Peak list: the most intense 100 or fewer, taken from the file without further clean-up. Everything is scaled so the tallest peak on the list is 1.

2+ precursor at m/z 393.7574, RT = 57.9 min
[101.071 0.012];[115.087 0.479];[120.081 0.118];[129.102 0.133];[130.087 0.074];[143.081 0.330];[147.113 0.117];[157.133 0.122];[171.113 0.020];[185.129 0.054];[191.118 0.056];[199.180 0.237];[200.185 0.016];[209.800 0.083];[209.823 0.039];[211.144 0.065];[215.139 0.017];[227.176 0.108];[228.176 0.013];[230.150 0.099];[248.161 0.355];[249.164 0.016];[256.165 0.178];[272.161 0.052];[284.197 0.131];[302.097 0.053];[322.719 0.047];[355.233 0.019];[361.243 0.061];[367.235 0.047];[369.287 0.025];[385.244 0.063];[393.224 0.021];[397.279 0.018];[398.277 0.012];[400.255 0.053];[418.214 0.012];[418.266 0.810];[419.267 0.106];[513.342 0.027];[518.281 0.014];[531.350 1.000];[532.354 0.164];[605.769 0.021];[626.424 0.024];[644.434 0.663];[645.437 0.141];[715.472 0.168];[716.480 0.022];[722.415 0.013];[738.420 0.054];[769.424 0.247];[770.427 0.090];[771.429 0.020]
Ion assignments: y1+ +K at 147.113 | y2+ +T at 248.161 | y3+ +L at 361.243 | y4+ +G at 418.266 | y5+ +I at 531.350 | y6+ +I at 644.434 | y6++ at 322.719 | y7+ +A at 715.472 | b2+ +AA at 143.081 | b3+ +I at 256.165 | y1-H2O+ at 129.102 | y1-NH3+ at 130.087 | y2-H2O+ at 230.150 | y4-H2O+ at 400.255 | y5-H2O+ at 513.342 | y6-H2O+ at 626.424 | a2+ at 115.087 | prec-NH3++ at 385.244 | int. AI-CO at 157.133 | int. IG at 171.113 | int. AI at 185.129 | int. II-CO at 199.180 | int. LT at 215.139 | int. II at 227.176 | int. GLT at 272.161 | int. IIG at 284.197 | int. AIIG at 355.233 | int. IIGL at 397.279 | int. II-CO M+1 at 200.185 | y2+ M+1 at 249.164 | y4+ M+1 at 419.267 | y5+ M+1 at 532.354 | y6+ M+1 at 645.437 | y7+ M+1 at 716.480
Peptide: AAIIGLTK, 0.99
PTMs: none; Molecular formula: C36H67N9O10; Calculated monoisotopic mass: 785.5011 Da; Precursor mass error: -1.1 ppm; Matched intensity: 85%; Source protein: 3-oxoacyl-[acyl-carrier-protein] reductase (BSQ49_03610, A0A3Q8CLK0); Taxon: Liquorilactobacillus hordei; Stretches of unproven order: none

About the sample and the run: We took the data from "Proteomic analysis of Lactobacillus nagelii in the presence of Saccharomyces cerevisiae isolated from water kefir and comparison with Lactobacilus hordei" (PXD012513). Sample details: organism: Liquorilactobacillus hordei; strain: TMW 1.1822; material: whole culture cells; treatment: none (single culture); time: 10 hour; medium: water kefir medium. Peptides were generated by digestion with trypsin. The instrument was Q Exactive HF, and the fragmentation method was HCD.